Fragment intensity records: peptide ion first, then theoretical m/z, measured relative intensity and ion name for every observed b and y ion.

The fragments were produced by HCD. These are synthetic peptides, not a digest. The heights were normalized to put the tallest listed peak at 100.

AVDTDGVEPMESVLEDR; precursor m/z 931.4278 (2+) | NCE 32
171.113 9 b2
175.119 11 y1
286.140 7 b3
290.146 8 y2
387.187 4 b4
419.188 4 y3
502.214 4 b5
532.273 7 y4
538.258 2 y9++
559.236 9 b6
631.341 3 y5
658.304 3 b7
718.373 13 y6
787.347 2 b8
847.416 6 y7
978.456 4 y8
1075.509 100 y9
1204.551 50 y10
1303.620 8 y11
1360.641 23 y12
1475.668 10 y13
1576.716 3 y14
1691.743 4 y15

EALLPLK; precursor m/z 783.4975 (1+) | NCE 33
147.113 12 y1
201.087 18 b2
260.197 8 y2
314.171 34 b3
357.250 100 y3
427.255 4 b4
470.334 12 y4
524.308 3 b5
583.418 3 y5
654.455 1 y6

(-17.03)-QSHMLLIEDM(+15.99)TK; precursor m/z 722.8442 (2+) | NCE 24
147.113 9 y1
248.160 7 y2
336.130 60 b3
395.196 12 y3
467.171 90 b4
510.223 20 y4
580.255 100 b5
623.812 23 y10++
639.265 63 y5
693.339 82 b6
752.349 87 y6
806.423 27 b7
865.434 89 y7
935.466 12 b8
978.518 58 y8
1050.492 11 b9
1109.558 20 y9
1197.528 4 b10

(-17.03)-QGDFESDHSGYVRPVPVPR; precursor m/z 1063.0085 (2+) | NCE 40
169.061 1 b2
175.119 23 y1
272.172 33 y2
284.088 7 b3
371.240 2 y3
431.156 10 b4
468.293 30 y4
560.199 6 b5
567.361 3 y5
570.338 2 y10++
613.854 6 y11++
647.231 3 b6
664.414 45 y6
682.383 100 y12++
739.897 2 y13++
779.831 3 b14++
783.413 7 y14++
820.515 2 y7
829.366 3 b15++
847.934 1 y15++
899.317 11 b8
921.468 9 y16++
986.349 6 b9
1043.370 5 b10
1139.668 2 y10
1206.433 6 b11
1226.700 3 y11
1305.502 3 b12

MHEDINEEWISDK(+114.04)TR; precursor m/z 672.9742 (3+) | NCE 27
175.119 3 y1
269.107 10 b2
276.167 4 y2
360.685 4 y5++
370.655 1 b6++
398.149 3 b3
417.227 8 y6++
435.177 4 b7++
499.698 5 b8++
510.267 5 y7++
513.176 5 b4
518.305 9 y3
592.737 7 b9++
626.260 10 b5
633.331 16 y4
649.280 1 b10++
720.363 100 y5
740.303 11 b6
833.448 38 y6
869.346 14 b7
874.908 1 y13++
943.437 1 y14++
998.388 41 b8
1019.527 16 y7
1148.569 2 y8
1184.468 17 b9
1297.552 1 b10

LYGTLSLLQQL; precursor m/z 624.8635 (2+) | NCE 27
132.102 30 y1
260.160 100 y2
277.155 32 b2
388.219 32 y3
435.224 17 b4
501.303 20 y4
548.308 18 b5
614.387 12 y5
635.340 21 b6
701.419 11 y6
748.424 64 b7
814.503 7 y7
861.508 31 b8
972.572 20 y9
989.567 35 b9
1117.625 19 b10

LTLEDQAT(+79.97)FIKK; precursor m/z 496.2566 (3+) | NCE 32
147.113 31 y1
215.139 100 b2
275.208 18 y2
388.292 10 y3
515.752 8 y8++
535.360 17 y4
580.273 5 y9++
636.815 11 y10++
687.339 5 y11++
915.470 8 y7
1030.497 17 y8
1159.539 10 y9

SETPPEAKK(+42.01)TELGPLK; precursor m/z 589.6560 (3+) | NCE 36
147.113 17 y1
217.082 72 b2
260.197 4 y2
318.130 11 b3
357.250 16 y3
414.271 25 y4
527.355 18 y5
528.327 5 y9++
563.845 15 y10++
628.366 6 y11++
656.398 8 y6
676.893 100 y12++
725.419 98 y13++
757.445 22 y7
775.943 9 y14++
927.551 24 y8
1055.646 11 y9
1126.683 14 y10
1255.726 7 y11
1352.778 23 y12

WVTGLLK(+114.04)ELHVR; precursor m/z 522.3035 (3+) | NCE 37
175.119 34 y1
206.127 4 y3++
274.187 32 y2
286.155 11 b2
387.203 2 b3
411.246 57 y3
448.259 20 y6++
504.801 33 y7++
524.330 54 y4
561.343 12 y8++
589.854 16 y9++
640.378 21 y10++
653.373 100 y5
689.912 3 y11++
895.511 78 y6
1008.595 48 y7
1121.679 5 y8
1178.700 10 y9
1279.748 3 y10

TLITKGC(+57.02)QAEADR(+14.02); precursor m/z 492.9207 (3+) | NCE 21
215.139 17 b2
328.223 2 b3
375.199 1 y3
487.260 2 b9++
504.241 2 y4
524.746 3 y9++
575.278 22 y5
631.812 100 y11++
688.354 3 y12++
920.389 1 y8

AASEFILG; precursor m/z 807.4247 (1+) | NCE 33
143.081 13 b2
189.123 14 y2
230.114 23 b3
302.207 4 y3
359.156 63 b4
506.225 100 b5
619.309 30 b6
732.393 1 b7